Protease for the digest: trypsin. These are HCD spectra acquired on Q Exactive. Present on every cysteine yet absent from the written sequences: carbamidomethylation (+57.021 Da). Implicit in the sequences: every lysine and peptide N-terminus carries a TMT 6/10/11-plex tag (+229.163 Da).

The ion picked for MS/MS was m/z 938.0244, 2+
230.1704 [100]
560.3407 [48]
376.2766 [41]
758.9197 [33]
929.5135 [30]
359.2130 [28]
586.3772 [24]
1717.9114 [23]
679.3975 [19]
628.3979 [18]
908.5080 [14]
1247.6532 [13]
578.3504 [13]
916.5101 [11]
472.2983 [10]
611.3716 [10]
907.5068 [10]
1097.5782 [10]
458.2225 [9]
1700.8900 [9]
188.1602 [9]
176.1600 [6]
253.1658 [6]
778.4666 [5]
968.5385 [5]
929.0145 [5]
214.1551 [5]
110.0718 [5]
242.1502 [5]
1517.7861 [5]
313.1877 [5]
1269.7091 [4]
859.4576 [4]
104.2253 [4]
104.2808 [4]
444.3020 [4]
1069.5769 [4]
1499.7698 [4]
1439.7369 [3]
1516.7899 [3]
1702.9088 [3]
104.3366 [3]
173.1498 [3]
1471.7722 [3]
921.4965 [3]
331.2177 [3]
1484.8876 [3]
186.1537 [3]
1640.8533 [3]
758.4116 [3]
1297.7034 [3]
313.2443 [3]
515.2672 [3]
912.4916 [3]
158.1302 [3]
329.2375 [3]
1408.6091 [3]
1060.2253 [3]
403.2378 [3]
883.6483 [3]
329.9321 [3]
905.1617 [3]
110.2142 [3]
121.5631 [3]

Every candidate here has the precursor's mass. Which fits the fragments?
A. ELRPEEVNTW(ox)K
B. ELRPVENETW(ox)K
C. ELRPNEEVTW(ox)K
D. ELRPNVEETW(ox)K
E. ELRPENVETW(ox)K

Option C. Matched fragment ions of the b and y series: 10 for A, 10 for B, 14 for C, 10 for D and 12 for E.

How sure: strong, 90%
Peak labels:
- whole tag, 230.1704
- a1, 331.2177
- b1, 359.2130
- y1, 376.2766
- a2, 444.3020
- b2, 472.2983
- y2-H2O, 560.3407
- y2, 578.3504
- b3-NH3, 611.3716
- b3, 628.3979
- y3, 679.3975
- y10++, 758.9197
- y4, 778.4666
- y5, 907.5068
- prec-H2O++, 929.0145
- prec-NH3++, 929.5135
- b6, 968.5385
- b7, 1097.5782
- y8, 1247.6532
- a9, 1269.7091
- b9, 1297.7034
- a10, 1471.7722
- b10, 1499.7698